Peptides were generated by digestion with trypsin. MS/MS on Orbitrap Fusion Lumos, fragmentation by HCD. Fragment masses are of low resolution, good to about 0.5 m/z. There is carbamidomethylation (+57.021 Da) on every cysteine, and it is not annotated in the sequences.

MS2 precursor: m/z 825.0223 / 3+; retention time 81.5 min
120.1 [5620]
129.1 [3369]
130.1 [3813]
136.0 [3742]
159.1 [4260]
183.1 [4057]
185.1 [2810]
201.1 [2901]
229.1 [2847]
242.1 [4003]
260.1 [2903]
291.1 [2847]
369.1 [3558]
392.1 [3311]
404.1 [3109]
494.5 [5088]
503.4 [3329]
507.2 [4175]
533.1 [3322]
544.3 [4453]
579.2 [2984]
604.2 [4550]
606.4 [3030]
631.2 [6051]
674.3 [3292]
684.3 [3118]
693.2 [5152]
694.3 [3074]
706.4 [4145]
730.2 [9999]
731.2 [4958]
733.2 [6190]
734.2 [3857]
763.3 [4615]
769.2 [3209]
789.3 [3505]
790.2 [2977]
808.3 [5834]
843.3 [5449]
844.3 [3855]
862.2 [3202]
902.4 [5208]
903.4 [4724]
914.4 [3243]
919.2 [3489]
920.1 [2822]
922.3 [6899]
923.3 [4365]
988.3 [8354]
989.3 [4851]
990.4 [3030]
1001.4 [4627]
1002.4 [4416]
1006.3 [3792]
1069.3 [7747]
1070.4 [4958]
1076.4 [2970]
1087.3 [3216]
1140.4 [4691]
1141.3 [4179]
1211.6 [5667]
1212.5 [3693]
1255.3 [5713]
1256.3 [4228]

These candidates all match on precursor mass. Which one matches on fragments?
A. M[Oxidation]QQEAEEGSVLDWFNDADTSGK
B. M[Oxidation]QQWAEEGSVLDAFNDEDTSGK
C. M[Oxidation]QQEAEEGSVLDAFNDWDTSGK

The answer is C.

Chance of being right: 99%
What each peak is: 291.1 [y3] | 392.1 [y4] | 507.2 [y5] | 693.2 [y6] | 808.3 [y7] | 922.3 [y8] | 1069.3 [y9] | 1140.4 [y10] | 1255.3 [y11] | 404.1 [b3] | 533.1 [b4] | 604.2 [b5] | 733.2 [b6] | 862.2 [b7] | 919.2 [b8] | 1006.3 [b9] | 129.1 [y1-H2O] | 988.3 [b9-H2O] | 1087.3 [b10-H2O] | 120.1 [imm. F] | 159.1 [imm. W] | 734.2 [b6 isotope] | 923.3 [y8 isotope] | 989.3 [b9-H2O isotope] | 1070.4 [y9 isotope] | 1141.3 [y10 isotope] | 1256.3 [y11 isotope]